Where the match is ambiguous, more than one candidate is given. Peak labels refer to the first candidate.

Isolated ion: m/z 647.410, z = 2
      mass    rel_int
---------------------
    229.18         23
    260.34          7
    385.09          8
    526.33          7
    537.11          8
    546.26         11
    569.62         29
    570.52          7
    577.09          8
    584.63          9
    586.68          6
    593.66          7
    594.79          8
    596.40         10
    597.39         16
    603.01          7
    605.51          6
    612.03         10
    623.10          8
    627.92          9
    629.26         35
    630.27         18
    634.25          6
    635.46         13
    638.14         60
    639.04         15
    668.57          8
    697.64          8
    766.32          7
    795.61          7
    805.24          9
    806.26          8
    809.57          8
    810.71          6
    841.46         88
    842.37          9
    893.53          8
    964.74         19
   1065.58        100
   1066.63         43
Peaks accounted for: 229.18 -> y2, 385.09 -> b4, 603.01 -> y12-H2O^2, 612.03 -> y12^2, 638.14 -> p-H2O^2, 668.57 -> y7, 893.53 -> b9, 964.74 -> b10, 1065.58 -> b11, 1066.63 -> b11 M+1
Proposed sequence: ALSLLKPAVATPL [good]
PTMs: none
Formula: C61H108N14O16
Monoisotopic mass: 1292.8068 Da
Cleavages seen: 6 of 12
From protein: Aminotransferase class I/classII large domain-containing protein (KP509_10G015900, A0A8T2TWG8)
Protein positions: 475-487
Species: Ceratopteris richardii

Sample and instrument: The sample was obtained from Ceratopteris richardii. Native protein complexes of fern (Ceratopteris richardii) frond extract were separated by size exclusion chromatography to profile co-fractionating proteins. Runs are consecutive fractions of a single separation, with no treatment comparison. Sample details: run type: fraction series; material: frond extract; extract: native extract, size exclusion chromatography. Proteins were proteolysed with trypsin. The spectra were recorded on Orbitrap Fusion. MS2 resolution: low (0.5 m/z tolerance).